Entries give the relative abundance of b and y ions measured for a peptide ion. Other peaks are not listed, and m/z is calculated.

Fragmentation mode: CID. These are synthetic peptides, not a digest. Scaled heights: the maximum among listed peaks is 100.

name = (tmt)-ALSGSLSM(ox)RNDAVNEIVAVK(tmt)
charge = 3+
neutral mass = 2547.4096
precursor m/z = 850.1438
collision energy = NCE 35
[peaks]
- 376.276  75 <y_1>
- 475.344  50 <y_2>
- 546.381  75 <y_3>
- 631.840  25 <b_10^2>
- 645.377  75 <b_5>
- 689.353  100 <b_11^2>
- 758.461  50 <b_6>
- 774.406  50 <b_13^2>
- 831.428  75 <b_14^2>
- 887.576  25 <y_6>
- 895.949  50 <b_15^2>
- 952.491  75 <b_16^2>
- 1001.619  75 <y_7>
- 1037.544  75 <b_18^2>
- 1087.078  25 <b_19^2>
- 1124.612  25 <y_19^2>
- 1171.725  50 <y_9>

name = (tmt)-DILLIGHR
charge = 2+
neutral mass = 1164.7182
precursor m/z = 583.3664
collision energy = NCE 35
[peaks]
- 175.119  28 <y_1>
- 312.178  6 <y_2>
- 345.197  71 <b_1>
- 369.199  19 <y_3>
- 458.281  34 <b_2>
- 482.283  38 <y_4>
- 496.311  23 <b_7^2>
- 571.365  37 <b_3>
- 595.367  20 <y_5>
- 684.449  49 <b_4>
- 708.452  41 <y_6>
- 797.533  100 <b_5>
- 821.536  62 <y_7>
- 854.555  59 <b_6>
- 991.614  56 <b_7>

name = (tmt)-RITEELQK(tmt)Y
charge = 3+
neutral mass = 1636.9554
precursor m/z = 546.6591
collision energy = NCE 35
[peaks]
- 182.081  2 <y_1>
- 193.639  2 <b_1^2>
- 250.181  1 <b_2^2>
- 300.705  3 <b_3^2>
- 334.202  1 <y_3^2>
- 365.226  19 <b_4^2>
- 386.271  3 <b_1>
- 390.744  1 <y_4^2>
- 429.748  66 <b_5^2>
- 486.290  100 <b_6^2>
- 539.339  30 <y_2>
- 550.319  10 <b_7^2>
- 667.398  25 <y_3>
- 729.446  11 <b_4>
- 780.482  17 <y_4>
- 858.488  7 <b_5>
- 909.524  6 <y_5>
- 971.572  5 <b_6>
- 1099.631  2 <b_7>

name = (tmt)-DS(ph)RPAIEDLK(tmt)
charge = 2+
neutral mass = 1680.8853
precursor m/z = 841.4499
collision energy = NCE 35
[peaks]
- 345.197  31 <b_1>
- 376.276  17 <y_1>
- 475.239  1 <b_6^2>
- 489.360  100 <y_2>
- 512.195  5 <b_2>
- 585.856  9 <y_8^2>
- 604.387  16 <y_3>
- 653.816  8 <b_9^2>
- 668.297  11 <b_3>
- 669.355  38 <y_9^2>
- 733.429  6 <y_4>
- 765.349  1 <b_4>
- 846.513  2 <y_5>
- 917.551  2 <y_6>
- 949.471  6 <b_6>
- 1014.603  35 <y_7>
- 1078.513  10 <b_7>
- 1170.704  13 <y_8>
- 1193.540  48 <b_8>
- 1306.624  7 <b_9>
- 1337.703  34 <y_9>

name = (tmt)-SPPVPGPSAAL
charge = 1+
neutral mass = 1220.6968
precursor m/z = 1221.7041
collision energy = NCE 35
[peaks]
- 458.261  1 <y_5>
- 610.376  26 <b_4>
- 612.335  29 <y_7>
- 711.404  2 <y_8>
- 764.450  3 <b_6>
- 808.456  1 <y_9>
- 905.509  100 <y_10>
- 948.535  2 <b_8>
- 1019.572  6 <b_9>
- 1090.609  11 <b_10>

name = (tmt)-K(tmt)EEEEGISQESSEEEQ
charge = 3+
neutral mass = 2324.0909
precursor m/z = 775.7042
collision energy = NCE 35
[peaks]
- 276.119  2 <y_2>
- 405.162  2 <y_3>
- 423.260  1 <b_3^2>
- 487.782  2 <b_4^2>
- 534.204  2 <y_4>
- 552.303  8 <b_5^2>
- 580.814  2 <b_6^2>
- 587.428  1 <b_1>
- 621.236  5 <y_5>
- 637.356  67 <b_7^2>
- 680.872  12 <b_8^2>
- 708.268  9 <y_6>
- 716.471  3 <b_2>
- 744.901  26 <b_9^2>
- 809.422  42 <b_10^2>
- 837.311  6 <y_7>
- 852.938  27 <b_11^2>
- 896.454  17 <b_12^2>
- 960.976  51 <b_13^2>
- 965.369  3 <y_8>
- 1025.497  70 <b_14^2>
- 1052.401  16 <y_9>
- 1090.018  100 <b_15^2>
- 1222.507  1 <y_11>

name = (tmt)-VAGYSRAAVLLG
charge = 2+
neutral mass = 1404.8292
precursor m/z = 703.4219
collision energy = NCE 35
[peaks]
- 302.207  2 <y_3>
- 329.239  18 <b_1>
- 400.276  16 <b_2>
- 401.276  2 <y_4>
- 432.250  7 <b_6^2>
- 457.297  5 <b_3>
- 467.769  4 <b_7^2>
- 472.313  1 <y_5>
- 475.277  2 <y_9^2>
- 503.288  13 <b_8^2>
- 503.788  2 <y_10^2>
- 539.306  17 <y_11^2>
- 543.350  1 <y_6>
- 552.822  41 <b_9^2>
- 609.364  100 <b_10^2>
- 620.361  9 <b_4>
- 665.906  100 <b_11^2>
- 786.483  4 <y_8>
- 863.494  2 <b_6>
- 949.547  5 <y_9>
- 1005.568  4 <b_8>
- 1006.568  17 <y_10>
- 1077.605  40 <y_11>
- 1104.636  8 <b_9>
- 1217.720  7 <b_10>

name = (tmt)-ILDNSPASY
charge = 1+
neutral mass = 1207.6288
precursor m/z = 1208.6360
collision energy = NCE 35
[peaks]
- 343.254  5 <b_1>
- 437.203  5 <y_4>
- 456.338  15 <b_2>
- 524.235  1 <y_5>
- 571.365  100 <b_3>
- 685.408  46 <b_4>
- 772.440  100 <b_5>
- 866.389  6 <y_8>
- 869.493  6 <b_6>
- 940.530  34 <b_7>
- 1027.562  56 <b_8>

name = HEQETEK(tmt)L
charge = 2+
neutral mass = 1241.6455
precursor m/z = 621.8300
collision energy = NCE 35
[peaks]
- 267.109  38 <b_2>
- 377.654  8 <b_6^2>
- 395.167  4 <b_3>
- 489.360  67 <y_2>
- 524.210  21 <b_4>
- 553.301  17 <y_7^2>
- 556.283  100 <b_7^2>
- 719.450  25 <y_4>
- 754.300  21 <b_6>
- 848.493  29 <y_5>
- 976.551  71 <y_6>
- 1105.594  25 <y_7>

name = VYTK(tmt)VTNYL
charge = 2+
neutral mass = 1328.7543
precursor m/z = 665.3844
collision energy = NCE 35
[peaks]
- 263.139  2 <b_2>
- 295.165  15 <y_2>
- 364.187  2 <b_3>
- 409.208  5 <y_3>
- 461.284  2 <b_6^2>
- 483.795  3 <y_6^2>
- 510.256  13 <y_4>
- 518.305  17 <b_7^2>
- 534.319  16 <y_7^2>
- 599.837  100 <b_8^2>
- 609.324  20 <y_5>
- 615.850  25 <y_8^2>
- 721.445  14 <b_4>
- 820.513  22 <b_5>
- 921.561  20 <b_6>
- 966.582  4 <y_6>
- 1035.604  19 <b_7>
- 1067.630  7 <y_7>

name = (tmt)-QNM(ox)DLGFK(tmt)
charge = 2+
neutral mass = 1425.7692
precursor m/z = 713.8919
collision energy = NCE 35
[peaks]
- 358.229  17 <b_1>
- 376.276  22 <y_1>
- 472.272  11 <b_2>
- 523.344  10 <y_2>
- 535.281  1 <y_7^2>
- 580.366  20 <y_3>
- 619.307  5 <b_3>
- 693.450  100 <y_4>
- 734.334  57 <b_4>
- 808.477  7 <y_5>
- 847.418  12 <b_5>
- 904.440  3 <b_6>
- 955.512  5 <y_6>
- 1051.508  11 <b_7>
- 1069.555  11 <y_7>

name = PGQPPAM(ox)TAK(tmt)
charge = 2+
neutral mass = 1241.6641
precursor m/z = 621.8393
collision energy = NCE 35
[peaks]
- 283.140  6 <b_3>
- 376.276  2 <y_1>
- 380.193  2 <b_4>
- 432.247  2 <y_6^2>
- 447.313  2 <y_2>
- 480.773  100 <y_7^2>
- 544.802  1 <y_8^2>
- 548.361  6 <y_3>
- 695.396  3 <y_4>
- 863.486  5 <y_6>
- 960.539  13 <y_7>

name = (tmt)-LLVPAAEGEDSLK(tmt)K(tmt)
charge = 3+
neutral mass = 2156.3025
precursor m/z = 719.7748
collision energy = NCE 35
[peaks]
- 343.254  20 <b_1>
- 367.270  2 <y_2^2>
- 376.276  12 <y_1>
- 423.812  3 <y_3^2>
- 456.338  45 <b_2>
- 467.328  89 <y_4^2>
- 524.842  17 <y_5^2>
- 555.407  69 <b_3>
- 589.363  2 <y_6^2>
- 617.874  24 <y_7^2>
- 652.460  1 <b_4>
- 682.395  6 <y_8^2>
- 723.497  3 <b_5>
- 733.534  6 <y_2>
- 753.432  3 <y_10^2>
- 794.534  5 <b_6>
- 801.959  100 <y_11^2>
- 846.618  3 <y_3>
- 851.493  32 <y_12^2>
- 891.524  9 <b_13^2>
- 908.035  22 <y_13^2>
- 923.576  10 <b_7>
- 933.650  6 <y_4>
- 1048.677  4 <y_5>
- 1109.640  5 <b_9>
- 1224.667  18 <b_10>
- 1234.741  3 <y_7>
- 1363.783  1 <y_8>
- 1602.910  4 <y_11>

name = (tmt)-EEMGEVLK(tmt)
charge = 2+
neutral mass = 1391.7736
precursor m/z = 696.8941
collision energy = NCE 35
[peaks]
- 359.213  42 <b_1>
- 376.276  65 <y_1>
- 488.255  78 <b_2>
- 489.360  72 <y_2>
- 588.428  65 <y_3>
- 619.296  55 <b_3>
- 676.317  22 <b_4>
- 717.471  13 <y_4>
- 774.492  70 <y_5>
- 805.360  89 <b_5>
- 904.428  69 <b_6>
- 905.533  100 <y_6>
- 1017.512  59 <b_7>
- 1034.575  50 <y_7>